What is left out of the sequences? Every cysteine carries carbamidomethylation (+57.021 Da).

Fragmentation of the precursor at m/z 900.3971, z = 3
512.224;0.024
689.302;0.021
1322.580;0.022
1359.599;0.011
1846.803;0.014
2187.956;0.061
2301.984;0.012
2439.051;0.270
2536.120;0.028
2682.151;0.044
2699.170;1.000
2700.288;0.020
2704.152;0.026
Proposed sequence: YPHNPNMTPSTHPNADLESNFCR
Confidence in the match: about even
Close rivals: -
Neutral mass: 2698.169 Da
Annotated peaks:
512.224;0.024 (b4)
689.302;0.021 (b12 2+)
1322.580;0.022 (y11)
1359.599;0.011 (b12-H2O)
1846.803;0.014 (unknown)
2187.956;0.061 (y19)
2301.984;0.012 (y20)
2439.051;0.270 (y21)
2536.120;0.028 (y22)
2682.151;0.044 (unknown)
2699.170;1.000 (prec)
2700.288;0.020 (unknown)
2704.152;0.026 (unknown)

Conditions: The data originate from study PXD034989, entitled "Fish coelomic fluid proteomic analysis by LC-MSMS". The proteins underwent trypsin digestion. Note that the instrument was timsTOF Pro.